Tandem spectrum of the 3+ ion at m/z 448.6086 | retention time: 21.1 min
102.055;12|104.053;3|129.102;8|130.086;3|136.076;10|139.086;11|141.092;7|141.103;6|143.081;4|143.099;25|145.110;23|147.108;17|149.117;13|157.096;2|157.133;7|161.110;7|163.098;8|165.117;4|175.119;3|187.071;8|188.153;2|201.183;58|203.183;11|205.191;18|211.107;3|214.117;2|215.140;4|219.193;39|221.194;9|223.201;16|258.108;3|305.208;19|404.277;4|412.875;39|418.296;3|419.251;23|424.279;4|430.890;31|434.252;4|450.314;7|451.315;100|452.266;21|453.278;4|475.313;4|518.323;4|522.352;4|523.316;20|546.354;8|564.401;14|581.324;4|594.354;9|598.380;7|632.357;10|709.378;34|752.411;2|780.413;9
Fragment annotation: 451.32 y1; 564.40 y2; 523.32 b2; 594.35 b3; 709.38 b4; 780.41 b5; 424.28 a1; 258.11 int(AAD); 305.21 intact tag
Peptide candidates:
* (+304.21)-FAADAIK(+304.21), probability 95%
Elemental formula: C48[13C]14H102N14[15N]2O16; Calculated monoisotopic mass: 1342.8070 Da; Explained intensity: 29%; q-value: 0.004; Species: Acanthochromis polyacanthus

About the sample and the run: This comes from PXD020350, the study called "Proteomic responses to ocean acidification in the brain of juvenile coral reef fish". The specimen is from Acanthochromis polyacanthus. Experimental condition: material: whole brain; time: juvenile, 5 weeks old; extract: protein, tryptic peptides, SCX fractionated; mixed channels: control and elevated CO2 (short-term, long-term, inter-generational) for sensitive and tolerant parental phenotypes. Protease for the digest: trypsin. Mass spectrometer used: Q Exactive HF.